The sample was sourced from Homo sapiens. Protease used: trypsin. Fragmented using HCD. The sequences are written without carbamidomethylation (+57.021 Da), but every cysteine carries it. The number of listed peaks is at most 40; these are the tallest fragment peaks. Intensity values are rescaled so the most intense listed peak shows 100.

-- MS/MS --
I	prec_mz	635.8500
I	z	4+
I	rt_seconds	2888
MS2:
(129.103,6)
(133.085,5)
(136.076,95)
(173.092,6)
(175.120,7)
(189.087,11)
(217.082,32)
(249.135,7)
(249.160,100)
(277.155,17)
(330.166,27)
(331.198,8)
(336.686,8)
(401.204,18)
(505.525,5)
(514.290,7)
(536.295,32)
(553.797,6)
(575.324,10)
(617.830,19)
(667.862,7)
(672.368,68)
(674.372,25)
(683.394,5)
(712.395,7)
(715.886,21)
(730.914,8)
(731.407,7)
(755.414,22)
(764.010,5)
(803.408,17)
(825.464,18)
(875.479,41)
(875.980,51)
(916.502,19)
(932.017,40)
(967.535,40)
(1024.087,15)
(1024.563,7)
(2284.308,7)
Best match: YISELAITTRPHQIIMPSAIER isolated at M+1 0.90
Modifications: none
Formula: C113H187N31O33S
Calculated mass: 2538.3628 Da
Matched intensity: 72%
Backbone bonds with an ion: 10 of 21
Species: Homo sapiens
Neutral mass: 2539.371 Da (M+1 peak)
Order taken from the database: Y1-I2, S3-E4, T8-I14, S18-E21
Explained peaks: 136.076 (imm(Y)), 175.120 (y1), 189.087 (internal-SE-CO), 217.082 (internal-SE), 249.160 (a2), 277.155 (b2), 330.166 (internal-ISE), 336.686 (y6^2), 401.204 (internal-SELA), 575.324 (y5), 672.368 (y6), 803.408 (y7), 875.479 (y15^2), 875.980 (y15^2 13C), 916.502 (y8), 932.017 (y16^2), 967.535 (y17^2), 1024.087 (y18^2)